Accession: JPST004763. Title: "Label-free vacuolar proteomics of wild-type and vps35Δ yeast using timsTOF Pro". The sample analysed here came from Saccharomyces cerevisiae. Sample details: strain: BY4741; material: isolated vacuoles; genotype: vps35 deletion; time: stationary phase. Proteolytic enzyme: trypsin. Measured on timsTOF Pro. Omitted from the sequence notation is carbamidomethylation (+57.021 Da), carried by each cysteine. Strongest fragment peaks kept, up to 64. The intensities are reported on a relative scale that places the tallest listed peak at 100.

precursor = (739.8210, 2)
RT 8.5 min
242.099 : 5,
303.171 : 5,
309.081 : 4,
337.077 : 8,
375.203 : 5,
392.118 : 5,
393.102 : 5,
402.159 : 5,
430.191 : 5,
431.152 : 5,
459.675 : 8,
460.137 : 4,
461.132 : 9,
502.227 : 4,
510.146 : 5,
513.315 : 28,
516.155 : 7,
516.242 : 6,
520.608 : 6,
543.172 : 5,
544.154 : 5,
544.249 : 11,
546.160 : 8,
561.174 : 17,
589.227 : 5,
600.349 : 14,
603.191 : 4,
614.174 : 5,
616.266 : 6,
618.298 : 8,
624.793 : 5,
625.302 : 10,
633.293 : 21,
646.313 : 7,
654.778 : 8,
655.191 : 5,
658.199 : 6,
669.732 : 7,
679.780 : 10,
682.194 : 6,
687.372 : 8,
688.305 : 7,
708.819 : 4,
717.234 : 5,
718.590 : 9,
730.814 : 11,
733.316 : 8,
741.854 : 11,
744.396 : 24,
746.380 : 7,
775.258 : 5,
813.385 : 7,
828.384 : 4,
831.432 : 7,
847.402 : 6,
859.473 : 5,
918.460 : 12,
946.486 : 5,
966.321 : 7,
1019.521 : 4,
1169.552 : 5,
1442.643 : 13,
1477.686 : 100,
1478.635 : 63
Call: DDNDTSSGSSPLQR - 0.99
Mods: none; Elemental formula: C56H91N19O28; Mass error: -0.4 ppm; Share of listed intensity explained: 34%; Bonds covered: 8 of 13; Precursor neutral mass: 1477.627 Da; Stretches of unproven order: N3-D4, P11-R14
Annotated peaks:
ion	m/z
b4	460.137
y4	513.315
b5-H2O	543.172
b5-NH3	544.154
b5	561.174
y5	600.349
y12²⁺	624.793
y6	687.372
b7-H2O	717.234
p-H2O²⁺	730.814
y7	744.396
y8	831.432
y9	918.460
b10	966.321
y10	1019.521
p	1478.635